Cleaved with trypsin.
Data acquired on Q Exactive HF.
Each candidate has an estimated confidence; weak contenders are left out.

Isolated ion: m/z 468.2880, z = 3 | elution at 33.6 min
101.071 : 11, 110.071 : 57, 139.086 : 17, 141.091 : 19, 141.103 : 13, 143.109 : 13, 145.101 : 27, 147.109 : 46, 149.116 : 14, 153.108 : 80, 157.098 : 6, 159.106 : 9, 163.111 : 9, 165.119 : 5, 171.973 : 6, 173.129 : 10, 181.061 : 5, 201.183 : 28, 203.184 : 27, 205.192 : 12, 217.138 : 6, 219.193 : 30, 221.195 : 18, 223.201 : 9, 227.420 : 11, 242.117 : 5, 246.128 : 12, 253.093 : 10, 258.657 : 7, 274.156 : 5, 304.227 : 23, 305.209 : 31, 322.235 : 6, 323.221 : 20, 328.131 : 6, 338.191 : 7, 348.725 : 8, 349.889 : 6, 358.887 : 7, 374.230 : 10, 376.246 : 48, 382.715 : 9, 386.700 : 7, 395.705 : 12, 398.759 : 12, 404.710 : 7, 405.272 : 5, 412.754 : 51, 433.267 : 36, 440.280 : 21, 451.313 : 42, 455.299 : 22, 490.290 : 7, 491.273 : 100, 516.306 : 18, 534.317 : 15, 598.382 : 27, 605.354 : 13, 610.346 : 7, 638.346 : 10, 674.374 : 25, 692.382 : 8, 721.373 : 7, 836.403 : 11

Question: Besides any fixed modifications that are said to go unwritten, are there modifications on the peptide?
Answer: Yes, report an iTRAQ 8-plex tag on the N-terminus and an iTRAQ 8-plex tag on K7.

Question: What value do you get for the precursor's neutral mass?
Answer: Neutral mass: 1401.842 Da; formula: (m/z − 1.00728) × 3.

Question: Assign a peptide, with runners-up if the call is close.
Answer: (itraq8)-QTASIFK(itraq8) [secure]

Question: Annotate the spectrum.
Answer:
101.071	immonium Q
305.209	tag ion
405.272	a1
433.267	b1
451.313	y1
516.306	b2-H2O
534.317	b2
598.382	y2
605.354	b3
674.374	b4-H2O
692.382	b4

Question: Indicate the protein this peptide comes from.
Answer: Methyl-CpG binding domain protein 2 (MBD2, A0A452E908), residues 250 to 256 (not unique: other genes encoding it, 7).

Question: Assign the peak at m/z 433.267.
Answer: Peak at m/z 433.267, assigned b1: the first residue (Q), charge 1+.

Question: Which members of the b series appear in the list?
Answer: b1, b2, b3 and b4.